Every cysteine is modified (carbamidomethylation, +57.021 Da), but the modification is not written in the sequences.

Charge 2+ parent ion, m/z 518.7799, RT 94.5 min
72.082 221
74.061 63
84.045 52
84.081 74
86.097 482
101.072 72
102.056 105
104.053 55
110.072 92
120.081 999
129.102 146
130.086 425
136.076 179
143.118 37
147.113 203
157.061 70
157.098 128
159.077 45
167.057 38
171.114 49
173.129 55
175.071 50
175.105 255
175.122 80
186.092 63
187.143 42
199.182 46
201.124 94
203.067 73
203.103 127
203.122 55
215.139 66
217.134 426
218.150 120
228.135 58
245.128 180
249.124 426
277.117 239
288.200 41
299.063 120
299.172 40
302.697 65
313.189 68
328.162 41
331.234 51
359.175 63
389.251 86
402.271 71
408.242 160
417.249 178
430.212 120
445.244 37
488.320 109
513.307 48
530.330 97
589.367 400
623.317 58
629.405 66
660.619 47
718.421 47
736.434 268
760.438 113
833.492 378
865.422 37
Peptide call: FEMVQALAK, high
Formula: C47H77N11O13S
Theoretical neutral mass: 1035.5423 Da
Matched intensity: 52%
Cleavages seen: 8 of 8
From protein: ABC transporter ced-7 (ced-7, P34358)
Position in protein: 1653-1661
Precursor neutral mass: 1035.545 Da
Residues the ladder does not order: none
Peaks accounted for: 72.08 V immonium; 84.05 E-H2O immonium; 84.08 K-NH3 immonium; 86.10 L/I immonium; 101.07 Q immonium; 102.06 E immonium; 104.05 M immonium; 120.08 F immonium; 129.10 y1-H2O; 130.09 y1-NH3; 147.11 y1; 201.12 y2-NH3; 218.15 y2; 228.14 int. VQ; 249.12 a2; 277.12 b2; 299.17 int. VQA; 313.19 int. QAL; 331.23 y3; 359.18 int. MVQ; 402.27 y4; 430.21 int. MVQA; 445.24 y8²⁺; 513.31 y5-NH3; 530.33 y5; 629.41 y6; 760.44 y7
Another precursor seems to contribute: TTPFTVTIR, 2+, precursor 518.30. Ions: 203.10 b2; 389.25 y3; 488.32 y4; 589.37 y5; 736.43 y6; 833.49 y7

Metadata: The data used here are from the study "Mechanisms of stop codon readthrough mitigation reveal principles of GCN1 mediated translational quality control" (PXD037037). The study's record names Caenorhabditis elegans and Homo sapiens. Cleaved with trypsin. The instrument in this experiment was Q Exactive HF; ions were fragmented by HCD.